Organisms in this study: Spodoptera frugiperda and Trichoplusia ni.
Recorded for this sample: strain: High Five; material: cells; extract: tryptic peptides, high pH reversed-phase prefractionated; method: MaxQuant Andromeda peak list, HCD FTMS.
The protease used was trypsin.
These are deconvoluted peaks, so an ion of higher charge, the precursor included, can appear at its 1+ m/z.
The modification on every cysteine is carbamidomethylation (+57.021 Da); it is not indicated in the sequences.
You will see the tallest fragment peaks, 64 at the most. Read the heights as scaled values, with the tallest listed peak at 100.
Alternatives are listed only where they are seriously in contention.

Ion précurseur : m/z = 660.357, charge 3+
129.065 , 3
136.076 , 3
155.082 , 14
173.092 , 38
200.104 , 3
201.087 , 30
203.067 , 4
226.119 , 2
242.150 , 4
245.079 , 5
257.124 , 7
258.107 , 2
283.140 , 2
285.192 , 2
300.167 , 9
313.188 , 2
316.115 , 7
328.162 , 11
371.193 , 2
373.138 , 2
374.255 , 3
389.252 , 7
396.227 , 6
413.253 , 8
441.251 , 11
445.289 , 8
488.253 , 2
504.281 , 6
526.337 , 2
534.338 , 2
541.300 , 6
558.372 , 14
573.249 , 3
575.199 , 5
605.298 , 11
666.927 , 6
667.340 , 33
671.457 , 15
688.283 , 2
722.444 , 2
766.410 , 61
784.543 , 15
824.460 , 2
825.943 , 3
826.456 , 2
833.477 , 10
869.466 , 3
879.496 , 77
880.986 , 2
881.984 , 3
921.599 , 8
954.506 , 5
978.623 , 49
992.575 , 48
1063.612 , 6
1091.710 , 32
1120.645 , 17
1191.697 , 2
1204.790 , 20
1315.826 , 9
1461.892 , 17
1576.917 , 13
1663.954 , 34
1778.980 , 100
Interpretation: AEDSDEQLLGHLLIAARK
Match confidence: 0.99
PTMs: none
Matched intensity: 53%
Backbone bonds with an ion: 15 of 17
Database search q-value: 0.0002
Taxon: Trichoplusia ni
Order not shown by the fragments: A16-K18
Peak identities:
y3: 374.255
y4: 445.289
y5: 558.372
y6: 671.457
y7: 784.543
y8: 921.599
y9: 978.623
y10: 1091.710
y11: 1204.790
y12^2: 666.927
y13: 1461.892
y14: 1576.917
y15: 1663.954
y16: 1778.980
y17^2: 954.506
b2: 201.087
b3: 316.115
y12-NH3: 1315.826
y13-H2O^2: 722.444
y16-H2O^2: 880.986
a2: 173.092
int. DS: 203.067
int. QL: 242.150
int. ED: 245.079
int. EQ: 258.107
int. EQL: 371.193
int. DEQ: 373.138